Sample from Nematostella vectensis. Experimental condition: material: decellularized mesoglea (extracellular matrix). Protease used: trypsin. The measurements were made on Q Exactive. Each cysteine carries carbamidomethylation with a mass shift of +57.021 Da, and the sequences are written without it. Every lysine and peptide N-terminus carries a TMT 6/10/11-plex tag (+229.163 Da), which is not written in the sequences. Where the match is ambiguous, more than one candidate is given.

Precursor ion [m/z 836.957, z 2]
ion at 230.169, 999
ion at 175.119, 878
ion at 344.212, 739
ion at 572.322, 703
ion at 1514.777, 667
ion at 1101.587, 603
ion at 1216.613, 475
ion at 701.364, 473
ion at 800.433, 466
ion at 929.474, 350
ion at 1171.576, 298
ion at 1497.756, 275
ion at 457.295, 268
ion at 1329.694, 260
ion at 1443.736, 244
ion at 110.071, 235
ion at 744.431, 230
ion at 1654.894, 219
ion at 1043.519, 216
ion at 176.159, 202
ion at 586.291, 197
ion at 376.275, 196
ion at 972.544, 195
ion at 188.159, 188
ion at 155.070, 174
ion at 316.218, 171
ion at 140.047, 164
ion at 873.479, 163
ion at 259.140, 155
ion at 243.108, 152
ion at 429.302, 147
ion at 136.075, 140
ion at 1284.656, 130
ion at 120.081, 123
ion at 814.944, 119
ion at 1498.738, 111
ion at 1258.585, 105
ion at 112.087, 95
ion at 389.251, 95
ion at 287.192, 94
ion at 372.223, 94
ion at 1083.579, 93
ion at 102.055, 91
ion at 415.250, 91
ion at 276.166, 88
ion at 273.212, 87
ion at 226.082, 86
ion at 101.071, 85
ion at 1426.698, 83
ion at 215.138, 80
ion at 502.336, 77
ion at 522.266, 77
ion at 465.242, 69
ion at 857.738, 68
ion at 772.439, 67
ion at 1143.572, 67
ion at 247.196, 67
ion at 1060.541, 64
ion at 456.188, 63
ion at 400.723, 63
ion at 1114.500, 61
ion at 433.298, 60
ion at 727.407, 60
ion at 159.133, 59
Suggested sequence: NIN[Deamidated]EVENQILTR, 99%
Calculated monoisotopic mass: 1671.8995 Da
Bond coverage: 11 of 11
Protein: Alpha actinin (NEMVEDRAFT_v1g206855, A7S4X0)
Location: 731-742
Organism: Nematostella vectensis
Identified fragments: 230.169: intact tag, 175.119: y1+, 344.212: b1+, 572.322: b3+, 1101.587: y9+, 1216.613: y10+, 701.364: b4+, 800.433: b5+, 929.474: b6+, 1171.576: b8+, 457.295: b2+, 1329.694: y11+, 744.431: y6+, 1043.519: b7+, 972.544: y8+, 316.218: a1+, 873.479: y7+, 259.140: y2-NH3+, 243.108: int NQ, 429.302: a2+, 1284.656: b9+, 112.087: Imm-R-NH3, 389.251: y3+, 372.223: y3-NH3+, 1083.579: y9-H2O+, 102.055: Imm-E, 276.166: y2+, 101.071: Imm-Q, 215.138: int LT, 502.336: y4+, 772.439: a5+, 727.407: y6-NH3+